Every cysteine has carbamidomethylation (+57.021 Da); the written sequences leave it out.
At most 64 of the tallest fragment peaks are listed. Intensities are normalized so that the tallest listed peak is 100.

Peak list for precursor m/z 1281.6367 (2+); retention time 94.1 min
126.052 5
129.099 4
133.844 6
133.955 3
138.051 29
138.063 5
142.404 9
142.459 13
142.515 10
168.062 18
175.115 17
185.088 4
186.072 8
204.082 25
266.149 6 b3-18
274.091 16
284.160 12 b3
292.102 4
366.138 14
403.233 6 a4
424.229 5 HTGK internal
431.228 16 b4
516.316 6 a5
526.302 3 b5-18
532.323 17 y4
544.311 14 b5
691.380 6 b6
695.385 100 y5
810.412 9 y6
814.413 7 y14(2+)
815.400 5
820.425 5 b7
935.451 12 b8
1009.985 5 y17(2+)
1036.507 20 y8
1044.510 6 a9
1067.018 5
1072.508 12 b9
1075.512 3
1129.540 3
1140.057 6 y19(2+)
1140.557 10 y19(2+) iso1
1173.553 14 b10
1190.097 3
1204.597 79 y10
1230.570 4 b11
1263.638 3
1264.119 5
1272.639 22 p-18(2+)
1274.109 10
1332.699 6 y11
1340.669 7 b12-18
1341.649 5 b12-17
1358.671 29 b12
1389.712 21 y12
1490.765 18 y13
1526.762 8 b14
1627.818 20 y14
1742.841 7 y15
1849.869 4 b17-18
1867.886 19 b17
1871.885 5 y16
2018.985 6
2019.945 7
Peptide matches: {"SPVFLFEDHTGKPAPEDYPLFR": "99%"}
Precursor error: -0.1 ppm
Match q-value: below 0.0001
Protein's organism: Homo sapiens
Observed mass: 2561.259 Da
Stretches of unproven order: S1-V3, P13-A14, P15-E16, P19-R22

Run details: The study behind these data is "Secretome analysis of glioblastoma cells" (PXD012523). Organism(s): Homo sapiens. The sample: strain: LN308 glioblastoma cell line; material: conditioned medium (secretome); medium: serum-free DMEM; extract: ethanol-precipitated proteins, tryptic digest. Proteolysis was carried out with trypsin. The instrument was Q Exactive, and the fragmentation method was HCD.